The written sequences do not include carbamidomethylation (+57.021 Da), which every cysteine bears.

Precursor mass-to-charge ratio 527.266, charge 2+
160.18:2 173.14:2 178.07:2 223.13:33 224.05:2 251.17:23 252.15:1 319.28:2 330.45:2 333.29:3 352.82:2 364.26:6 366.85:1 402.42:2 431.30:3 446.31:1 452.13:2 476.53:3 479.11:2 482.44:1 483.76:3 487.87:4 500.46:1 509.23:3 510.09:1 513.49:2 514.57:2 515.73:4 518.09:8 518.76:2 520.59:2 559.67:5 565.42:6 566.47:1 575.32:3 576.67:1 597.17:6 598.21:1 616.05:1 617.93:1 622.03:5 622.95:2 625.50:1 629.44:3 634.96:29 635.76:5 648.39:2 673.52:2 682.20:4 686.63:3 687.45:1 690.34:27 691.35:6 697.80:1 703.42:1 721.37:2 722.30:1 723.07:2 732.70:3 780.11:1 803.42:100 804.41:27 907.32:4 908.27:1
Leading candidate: SYLDELWK, 99%
Mods: none
Elemental formula: C50H72N10O15
Monoisotopic mass: 1052.5179 Da
Matched intensity: 62%
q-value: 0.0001
Measured neutral mass: 1052.517 Da
Annotation:
- y2, 333.29
- y4, 575.32
- y5, 690.34
- y6, 803.42
- y7^2, 483.76
- b2, 251.17
- b3, 364.26
- b4, 479.11
- b6, 721.37
- b7, 907.32
- a2, 223.13
- y5 isotope, 691.35
- b6 isotope, 722.30
- y6 isotope, 804.41
- b7 isotope, 908.27

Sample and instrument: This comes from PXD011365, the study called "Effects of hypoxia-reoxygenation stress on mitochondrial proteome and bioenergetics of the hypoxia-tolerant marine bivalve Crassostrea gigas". Species sampled: Magallana gigas. The sample: material: gill mitochondria; extract: phosphoprotein-enriched mitochondrial proteins. The peptides result from digestion with trypsin. Fragment tolerance: 0.5 m/z.